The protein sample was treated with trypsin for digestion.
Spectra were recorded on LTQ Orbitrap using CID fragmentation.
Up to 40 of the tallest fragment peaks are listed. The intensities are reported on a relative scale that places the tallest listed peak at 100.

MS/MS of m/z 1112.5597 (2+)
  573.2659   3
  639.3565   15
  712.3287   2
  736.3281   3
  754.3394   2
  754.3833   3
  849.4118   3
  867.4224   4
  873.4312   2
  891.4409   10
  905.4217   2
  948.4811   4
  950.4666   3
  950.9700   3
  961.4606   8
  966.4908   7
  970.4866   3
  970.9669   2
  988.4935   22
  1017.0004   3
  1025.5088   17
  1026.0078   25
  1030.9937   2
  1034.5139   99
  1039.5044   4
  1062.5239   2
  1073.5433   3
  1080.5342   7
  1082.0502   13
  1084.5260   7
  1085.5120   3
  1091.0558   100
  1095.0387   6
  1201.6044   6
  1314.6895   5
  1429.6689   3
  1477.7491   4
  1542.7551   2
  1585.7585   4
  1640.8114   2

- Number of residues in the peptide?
  Length: 19 residues.

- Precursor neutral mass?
  2223.105 Da, from (m/z − 1.00728) × 2.

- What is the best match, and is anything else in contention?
  [Carbamyl]-IPAGTTYYLVNPHDHQNLK
Confidence in the match: fairly high
Other candidates: none

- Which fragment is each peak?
  1034.5139 is y18 2+; 1026.0078 is y18-NH3 2+; 988.4935 is y8; 1025.5088 is y18-H2O 2+; 639.3565 is y5; 891.4409 is y7; 1084.5260 is y9-H2O; 1201.6044 is y10; 1314.6895 is y11; 1477.7491 is y12; 1039.5044 is b18 2+; 1585.7585 is b14; 1085.5120 is y9-NH3; 950.9700 is y16 2+ iso1; 754.3833 is y6; 970.4866 is y8-H2O; 950.4666 is y16 2+; 1030.9937 is b18-NH3 2+; 873.4312 is y7-H2O; 1640.8114 is y13

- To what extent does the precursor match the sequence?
  Calculation gives m/z 1112.5609, hence an error of -1.1 ppm.